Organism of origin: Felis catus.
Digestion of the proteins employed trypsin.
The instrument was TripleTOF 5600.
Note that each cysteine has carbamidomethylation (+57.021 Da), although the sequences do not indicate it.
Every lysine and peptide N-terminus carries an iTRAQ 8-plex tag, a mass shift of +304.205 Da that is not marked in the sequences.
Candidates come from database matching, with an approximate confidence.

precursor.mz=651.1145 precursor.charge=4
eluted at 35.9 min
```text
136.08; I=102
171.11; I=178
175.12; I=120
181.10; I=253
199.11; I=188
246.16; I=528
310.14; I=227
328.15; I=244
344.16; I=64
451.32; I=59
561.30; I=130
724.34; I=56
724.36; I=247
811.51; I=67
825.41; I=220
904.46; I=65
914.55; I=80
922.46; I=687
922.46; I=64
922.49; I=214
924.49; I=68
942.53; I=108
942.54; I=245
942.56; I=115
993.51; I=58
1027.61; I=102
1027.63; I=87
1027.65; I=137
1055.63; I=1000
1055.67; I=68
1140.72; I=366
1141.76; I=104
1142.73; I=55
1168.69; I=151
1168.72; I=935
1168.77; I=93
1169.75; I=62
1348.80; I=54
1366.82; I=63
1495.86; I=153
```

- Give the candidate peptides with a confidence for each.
  * GRPVPMLIPTELAPTYSLDAR (99%)

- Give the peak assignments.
  b7 at 1055.63 | b8 at 1168.72 | y2 at 246.16 | a8 at 1140.72 | y3(2+) at 181.10 | y6 at 724.36 | b6 at 942.54 | int(PTE) at 328.15 | int(PTE-18) at 310.14 | y7 at 825.41 | int(PT) at 199.11 | int(PT-28) at 171.11 | b11 at 1495.86 | y5 at 561.30 | y1 at 175.12 | imm(Y) at 136.08 | a6 at 914.55 | b5 at 811.51 | y8 at 922.46 | b10 at 1366.82 | b10-18 at 1348.80

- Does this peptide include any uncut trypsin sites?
  Missed cleavages: none.

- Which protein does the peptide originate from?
  EMAP like 2 (EML2, A0ABI8AKQ9), residues 227 to 247.

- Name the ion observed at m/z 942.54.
  The ion b6 gives the peak at m/z 942.54; it corresponds to the first 6 residues (GRPVPM), charge 1+.